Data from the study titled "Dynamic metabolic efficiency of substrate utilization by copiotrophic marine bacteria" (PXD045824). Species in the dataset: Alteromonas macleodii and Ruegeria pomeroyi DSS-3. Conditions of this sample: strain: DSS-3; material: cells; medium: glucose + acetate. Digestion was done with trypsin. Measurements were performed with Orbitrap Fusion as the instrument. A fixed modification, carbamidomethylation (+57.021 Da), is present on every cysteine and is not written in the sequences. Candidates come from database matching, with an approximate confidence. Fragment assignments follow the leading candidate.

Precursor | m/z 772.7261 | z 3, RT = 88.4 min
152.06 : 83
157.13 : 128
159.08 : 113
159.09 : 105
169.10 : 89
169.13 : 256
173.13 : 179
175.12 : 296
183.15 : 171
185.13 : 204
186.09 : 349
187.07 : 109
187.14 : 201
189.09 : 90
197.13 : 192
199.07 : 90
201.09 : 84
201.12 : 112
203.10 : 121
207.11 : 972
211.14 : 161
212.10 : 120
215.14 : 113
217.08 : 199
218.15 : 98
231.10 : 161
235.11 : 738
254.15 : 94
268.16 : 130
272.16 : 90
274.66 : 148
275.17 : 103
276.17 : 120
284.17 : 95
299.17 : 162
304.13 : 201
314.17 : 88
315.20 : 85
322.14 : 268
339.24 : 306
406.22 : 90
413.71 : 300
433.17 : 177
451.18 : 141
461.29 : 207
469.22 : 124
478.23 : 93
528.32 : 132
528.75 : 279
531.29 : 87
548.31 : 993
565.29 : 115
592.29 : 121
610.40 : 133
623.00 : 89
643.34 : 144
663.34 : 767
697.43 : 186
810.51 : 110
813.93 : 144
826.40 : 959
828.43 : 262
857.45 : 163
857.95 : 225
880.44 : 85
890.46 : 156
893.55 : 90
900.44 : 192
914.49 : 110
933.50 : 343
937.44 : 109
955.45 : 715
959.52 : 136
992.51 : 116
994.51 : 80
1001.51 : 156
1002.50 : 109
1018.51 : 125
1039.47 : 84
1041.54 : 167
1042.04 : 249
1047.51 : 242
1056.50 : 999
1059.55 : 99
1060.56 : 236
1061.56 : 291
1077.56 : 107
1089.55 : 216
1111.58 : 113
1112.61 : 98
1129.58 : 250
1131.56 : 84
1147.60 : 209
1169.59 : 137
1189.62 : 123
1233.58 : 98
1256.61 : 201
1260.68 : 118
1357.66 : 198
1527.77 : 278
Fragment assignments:
1056.50: y9
548.31: y5
207.11: a2
826.40: y7
663.34: y6
235.11: b2
955.45: y8
933.50: y17²⁺
339.24: int PLK
413.71: y7²⁺
175.12: y1
1061.56: b10+i
528.75: y9²⁺
1527.77: y14
322.14: b3
828.43: y15²⁺
1129.58: b11-H2O
1042.04: y19²⁺+i
1060.56: b10
1147.60: b11
461.29: y4
187.14: int LT-CO
1256.61: y11
304.13: b3-H2O
217.08: int SE
1357.66: y12
197.13: int LT-H2O
173.13: int SL-CO
433.17: b4-H2O
183.15: int PL-CO
1041.54: y19²⁺
231.10: int TE
211.14: int PL
274.66: y5²⁺
451.18: b4
1169.59: y10
959.52: b9
610.40: int PLKGLT
469.22: y8-H2O²⁺
203.10: int TE-CO
276.17: y2
1260.68: b12
565.29: b11-H2O²⁺
215.14: int LT
159.08: int AS
201.12: int SL
937.44: y8-H2O
254.15: int GLT-H2O
478.23: y8²⁺
199.07: int SE-H2O
189.09: int TS
272.16: int GLT
531.29: y5-NH3
1039.47: y9-NH3
Interpretation: YASEPLKGLTSLTEYDSGKTR
Conf.: high, 99%
Modifications: none
Chemical formula: C101H162N26O36
Precursor error: -3.5 ppm
Bonds covered: 16 of 20
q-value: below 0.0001
Precursor neutral mass: 2315.156 Da